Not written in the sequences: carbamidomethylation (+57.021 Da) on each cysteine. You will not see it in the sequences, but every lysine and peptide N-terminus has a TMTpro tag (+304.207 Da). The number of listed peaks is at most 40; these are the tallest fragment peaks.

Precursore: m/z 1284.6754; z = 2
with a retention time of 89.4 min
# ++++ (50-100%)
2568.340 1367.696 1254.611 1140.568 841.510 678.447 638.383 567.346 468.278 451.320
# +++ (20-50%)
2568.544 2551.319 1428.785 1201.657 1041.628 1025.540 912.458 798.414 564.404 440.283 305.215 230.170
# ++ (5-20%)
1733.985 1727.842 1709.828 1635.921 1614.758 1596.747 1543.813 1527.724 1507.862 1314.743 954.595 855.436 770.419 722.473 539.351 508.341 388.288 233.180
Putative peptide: YVACGGLDNICSIYNLK [confident, 99%]
Theoretical neutral mass: 2567.3373 Da; Error: -0.4 ppm; Bonds covered: 16 of 16; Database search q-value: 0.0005; Specificity: one end was not made by the enzyme; Residues the ladder does not order: none
Peak assignments: y1 451.320 | y2 564.404 | y3 678.447 | y4 841.510 | y5 954.595 | y6 1041.628 | y7 1201.657 | y8 1314.743 | y9 1428.785 | y10 1543.813 | b1 468.278 | b2 567.346 | b3 638.383 | b4 798.414 | b5 855.436 | b6 912.458 | b7 1025.540 | b8 1140.568 | b9 1254.611 | b10 1367.696 | b11 1527.724 | b12 1614.758 | b13 1727.842 | b12-H2O 1596.747 | b13-H2O 1709.828 | a1 440.283 | a2 539.351 | a4 770.419 | p 2568.340 | tag ion 305.215

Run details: The material is from Rattus norvegicus. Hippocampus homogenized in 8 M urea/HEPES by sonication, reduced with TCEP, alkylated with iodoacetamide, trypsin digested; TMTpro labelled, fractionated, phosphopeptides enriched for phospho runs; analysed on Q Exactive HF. The sample: material: hippocampus; time: young adult (8 weeks old at start); tmt mix: ethanol gavage and water gavage rats; fraction: 11. Cleavage enzyme: trypsin. Run on Q Exactive HF.